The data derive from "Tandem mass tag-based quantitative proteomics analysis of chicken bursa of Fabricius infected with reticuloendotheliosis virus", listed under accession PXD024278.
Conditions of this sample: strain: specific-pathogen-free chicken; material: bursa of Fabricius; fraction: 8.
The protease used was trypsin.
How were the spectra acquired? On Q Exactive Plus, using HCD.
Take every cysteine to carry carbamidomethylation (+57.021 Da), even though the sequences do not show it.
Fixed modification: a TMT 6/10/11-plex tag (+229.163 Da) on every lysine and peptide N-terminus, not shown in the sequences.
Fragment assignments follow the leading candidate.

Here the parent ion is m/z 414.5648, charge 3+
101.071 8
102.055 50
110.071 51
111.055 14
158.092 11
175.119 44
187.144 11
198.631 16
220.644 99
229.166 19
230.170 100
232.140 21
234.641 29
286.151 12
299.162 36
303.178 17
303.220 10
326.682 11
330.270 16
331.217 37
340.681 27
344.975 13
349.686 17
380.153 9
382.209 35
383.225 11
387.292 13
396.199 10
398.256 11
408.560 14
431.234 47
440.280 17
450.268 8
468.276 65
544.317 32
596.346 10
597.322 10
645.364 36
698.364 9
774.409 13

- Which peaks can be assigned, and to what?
  175.119	y1 +R
303.178	y2 +Q
431.234	y3 +Q
544.317	y4 +I
645.364	y5 +T
774.409	y6 +E
331.217	b1 +T
468.276	b2 +H
234.641	b2^2
597.322	b3 +E
299.162	b3^2
698.364	b4 +T
349.686	b4^2
158.092	y1-NH3
286.151	y2-NH3
450.268	b2-H2O
340.681	b4-H2O^2
303.220	a1
440.280	a2
408.560	precursor-H2O^3
101.071	imm. Q
102.055	imm. E
110.071	imm. H
230.170	tag ion

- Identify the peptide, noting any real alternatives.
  {"THETIQQR": "almost certain, 99%"}

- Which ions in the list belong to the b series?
  b1, b2, b3 and b4.

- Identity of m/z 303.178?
  The ion y2 accounts for m/z 303.178: the last 2 residues (QR), charge 1+.

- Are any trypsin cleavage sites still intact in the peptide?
  Zero missed sites.